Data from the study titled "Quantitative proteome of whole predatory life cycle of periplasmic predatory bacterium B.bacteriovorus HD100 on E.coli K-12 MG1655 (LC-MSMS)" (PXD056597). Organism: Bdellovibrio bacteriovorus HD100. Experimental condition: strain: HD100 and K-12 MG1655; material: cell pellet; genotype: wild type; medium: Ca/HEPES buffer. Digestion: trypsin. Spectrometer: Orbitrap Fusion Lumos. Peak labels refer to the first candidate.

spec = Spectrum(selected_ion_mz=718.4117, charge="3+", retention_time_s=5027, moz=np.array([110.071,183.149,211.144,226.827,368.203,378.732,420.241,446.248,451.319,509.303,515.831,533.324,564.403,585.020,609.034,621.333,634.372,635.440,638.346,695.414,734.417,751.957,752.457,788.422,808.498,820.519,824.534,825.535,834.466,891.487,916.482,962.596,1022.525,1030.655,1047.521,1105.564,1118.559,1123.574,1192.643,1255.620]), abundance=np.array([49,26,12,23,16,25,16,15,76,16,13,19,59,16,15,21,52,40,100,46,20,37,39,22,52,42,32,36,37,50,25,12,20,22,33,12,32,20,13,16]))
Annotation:
| m/z | ion |
|---|---|
| 451.319 | y1 +K[+304.2071] |
| 564.403 | y2 +L |
| 635.440 | y3 +A |
| 820.519 | y5 +GQ |
| 1030.655 | y7 +PI |
| 515.831 | y7^2+ |
| 509.303 | b2 +[+304.2071]-GF |
| 638.346 | b3 +E |
| 834.466 | b5 +PV |
| 891.487 | b6 +G |
| 1022.525 | b7 +M |
| 1123.574 | b8 +T |
| 1105.564 | b8-18 |
| 183.149 | internal-PI-28 |
| 211.144 | internal-PI |
Ranking:
#1 [+304.2071]-GFEPVGMTPIGQALK[+304.2071] [99%]
Theoretical neutral mass: 2152.2211 Da; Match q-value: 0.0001; From protein: Putative secreted protein (Bd3024, Q6MIX1); Protein positions: 148-162; Neutral mass: 2152.213 Da
Likely interfering peptide: [+304.2071]-DLTPPK[+304.2071]EILHAMQAQITAER, 4+, precursor 718.41. Ions: b2 533.324, b3 634.372, y7 788.422, y8 916.482, y9 1047.521, y10 1118.559, y11 1255.620